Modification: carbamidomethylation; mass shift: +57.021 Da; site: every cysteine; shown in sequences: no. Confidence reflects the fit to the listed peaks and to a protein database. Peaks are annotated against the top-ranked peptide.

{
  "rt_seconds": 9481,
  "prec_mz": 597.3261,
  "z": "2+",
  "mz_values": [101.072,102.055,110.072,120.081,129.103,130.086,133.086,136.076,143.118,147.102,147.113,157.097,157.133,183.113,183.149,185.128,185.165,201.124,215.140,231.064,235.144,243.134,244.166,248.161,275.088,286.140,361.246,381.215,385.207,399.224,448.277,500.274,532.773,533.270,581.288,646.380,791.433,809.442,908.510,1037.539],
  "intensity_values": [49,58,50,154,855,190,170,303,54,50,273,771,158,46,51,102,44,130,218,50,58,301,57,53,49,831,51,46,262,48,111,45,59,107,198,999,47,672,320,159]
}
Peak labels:
147.113 y1+
248.161 y2+
361.246 y3+
448.277 y4+
646.380 y6+
809.442 y7+
908.510 y8+
157.097 b1+
286.140 b2+
385.207 b3+
130.086 y1-NH3+
791.433 y7-H2O+
129.103 a1+
183.113 int. SL-H2O
201.124 int. SL
215.140 int. LT
399.224 int. PTSL
500.274 int. PTSLT
102.055 imm(E)
136.076 imm(Y)
ID: [+43.0058]-LEVYPTSLTK (99%)
Formula: C54H88N12O18; Precursor mass error: +3.1 ppm; Share of listed intensity explained: 76%; Backbone bonds with an ion: 8 of 9; Residues the ladder does not order: P5-T6

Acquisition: The sample was prepared from Homo sapiens. The sample: method: Q Exactive, LC-MS/MS. Cleavage enzyme: trypsin. Fragmentation was carried out by HCD.